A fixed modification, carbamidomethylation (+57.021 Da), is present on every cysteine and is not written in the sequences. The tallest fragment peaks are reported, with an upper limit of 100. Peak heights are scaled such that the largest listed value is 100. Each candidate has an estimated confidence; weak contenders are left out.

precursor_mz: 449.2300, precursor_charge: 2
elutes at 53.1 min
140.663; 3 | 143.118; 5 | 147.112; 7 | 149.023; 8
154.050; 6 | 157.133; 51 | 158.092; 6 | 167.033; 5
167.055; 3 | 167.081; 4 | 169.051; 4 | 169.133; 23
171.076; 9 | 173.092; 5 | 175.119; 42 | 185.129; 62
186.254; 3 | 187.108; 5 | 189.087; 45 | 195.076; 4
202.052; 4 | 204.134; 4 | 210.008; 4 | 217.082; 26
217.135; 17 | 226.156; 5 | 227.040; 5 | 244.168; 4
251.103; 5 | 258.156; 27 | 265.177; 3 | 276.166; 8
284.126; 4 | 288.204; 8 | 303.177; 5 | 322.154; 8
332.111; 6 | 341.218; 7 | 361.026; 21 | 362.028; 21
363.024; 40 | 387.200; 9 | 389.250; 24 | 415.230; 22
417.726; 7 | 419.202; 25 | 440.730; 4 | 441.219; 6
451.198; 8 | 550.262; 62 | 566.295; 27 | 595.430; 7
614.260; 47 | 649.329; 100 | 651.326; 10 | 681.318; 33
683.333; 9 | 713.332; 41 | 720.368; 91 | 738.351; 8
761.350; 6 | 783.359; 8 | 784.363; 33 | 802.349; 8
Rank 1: IAVYEM[Oxidation]R 99%
PTMs: oxidation on M6; Chemical formula: C39H64N10O12S; Monoisotopic mass: 896.4426 Da; Error: +3.2 ppm; Source protein: Transcription antitermination protein NusB (nusB, Q6MNX9); Position in protein: 87-93; Organism: Bdellovibrio bacteriovorus; Measured neutral mass: 896.445 Da; Order not shown by the fragments: none
Labelled peaks:
649.33,y5-CH4SO
720.37,y6-CH4SO
550.26,y4-CH4SO
185.13,b2
157.13,a2
614.26,y4
175.12,y1
713.33,y5
784.36,y6
258.16,y2-CH4SO
387.20,y3-CH4SO
451.20,y3
322.15,y2
158.09,y1-NH3

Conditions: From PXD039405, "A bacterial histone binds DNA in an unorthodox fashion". Enzyme used for proteolysis: trypsin. Peptide fragmentation: HCD.